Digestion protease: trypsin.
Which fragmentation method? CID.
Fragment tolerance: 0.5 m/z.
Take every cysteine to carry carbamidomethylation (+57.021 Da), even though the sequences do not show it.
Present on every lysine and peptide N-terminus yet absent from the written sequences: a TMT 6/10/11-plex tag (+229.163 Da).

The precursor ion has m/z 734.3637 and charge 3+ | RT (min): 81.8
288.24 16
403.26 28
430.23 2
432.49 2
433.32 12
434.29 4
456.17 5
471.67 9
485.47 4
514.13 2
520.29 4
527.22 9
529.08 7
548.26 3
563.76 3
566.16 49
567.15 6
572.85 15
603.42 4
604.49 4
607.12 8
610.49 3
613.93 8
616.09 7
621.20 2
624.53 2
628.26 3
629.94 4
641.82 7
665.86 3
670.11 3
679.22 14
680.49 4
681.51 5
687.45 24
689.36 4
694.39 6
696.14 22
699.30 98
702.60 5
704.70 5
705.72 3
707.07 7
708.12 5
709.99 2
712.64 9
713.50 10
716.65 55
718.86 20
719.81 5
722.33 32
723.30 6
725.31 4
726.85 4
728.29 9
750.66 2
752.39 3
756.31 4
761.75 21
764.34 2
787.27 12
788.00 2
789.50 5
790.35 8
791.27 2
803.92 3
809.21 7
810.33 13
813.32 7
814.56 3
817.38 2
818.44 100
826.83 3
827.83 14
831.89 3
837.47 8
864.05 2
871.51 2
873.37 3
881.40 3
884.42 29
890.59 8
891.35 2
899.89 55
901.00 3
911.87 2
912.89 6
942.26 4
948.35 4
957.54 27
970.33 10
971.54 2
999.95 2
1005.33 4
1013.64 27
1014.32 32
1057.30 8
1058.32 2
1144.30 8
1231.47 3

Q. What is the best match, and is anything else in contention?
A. LLATGQEDSSCMLYDIR (confidence 99%)

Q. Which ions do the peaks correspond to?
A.
288.24  y2
403.26  y3
566.16  y4
679.22  y5
810.33  y6
970.33  y7
787.27  y13^2
456.17  b2
527.22  b3
628.26  b4
813.32  b6
471.67  b7^2
1231.47  b10
696.14  b11^2
761.75  b12^2
818.44  b13^2
899.89  b14^2
957.54  b15^2
1014.32  b16^2
687.45  b11-H2O^2
572.85  y9^2 or b9^2
728.29  precursor-H2O^3
567.15  y4 13C

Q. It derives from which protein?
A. WD repeat-containing protein 47 (Wdr47, Q8CGF6), residues 815 to 831.

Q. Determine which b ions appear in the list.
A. b2, b3, b4, b6, b7, b10, b11, b12, b13, b14, b15 and b16.

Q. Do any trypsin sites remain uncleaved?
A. None were missed.

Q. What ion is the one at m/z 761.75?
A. m/z 761.75 is labelled b12^2, which refers to the first 12 residues (LLATGQEDSSCM), charge 2+.